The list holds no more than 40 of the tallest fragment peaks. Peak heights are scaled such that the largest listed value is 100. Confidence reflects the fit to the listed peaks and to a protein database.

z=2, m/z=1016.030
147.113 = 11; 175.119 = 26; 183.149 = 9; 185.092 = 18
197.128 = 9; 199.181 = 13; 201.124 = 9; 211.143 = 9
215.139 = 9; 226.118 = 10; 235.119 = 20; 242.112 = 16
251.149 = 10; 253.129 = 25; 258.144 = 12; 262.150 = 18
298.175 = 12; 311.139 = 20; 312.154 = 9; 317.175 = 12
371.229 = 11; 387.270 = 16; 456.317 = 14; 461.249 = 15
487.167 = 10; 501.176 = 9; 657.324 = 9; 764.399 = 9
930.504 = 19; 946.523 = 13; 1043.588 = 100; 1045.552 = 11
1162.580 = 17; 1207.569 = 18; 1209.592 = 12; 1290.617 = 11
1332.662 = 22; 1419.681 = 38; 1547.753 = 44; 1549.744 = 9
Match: LISGIGASC[Carbamidomethyl]EPPLYADIVR (good)
Calculated monoisotopic mass: 2030.0507 Da
Organism: Schistosoma mansoni
Observed mass: 2030.045 Da
Order not fixed by the main ion series: L1-G4, G6-A7, C9-E10, P11-D16, I17-V18
Fragment annotation: 1043.588 [y9] | 1547.753 [y14] | 1419.681 [y12] | 175.119 [y1] | 1332.662 [y11] | 387.270 [y3] | 199.181 [a2] | 258.144 [int. ISG] | 371.229 [b4] | 183.149 [int. PL-28] | 657.324 [int. PPLYAD] | 211.143 [int. PL] | 201.124 [int. IS]

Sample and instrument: The biological material was derived from Schistosoma mansoni. Experimental condition: material: male head; time: adult, 45 days after mouse infection; sex: male. The digesting enzyme was trypsin.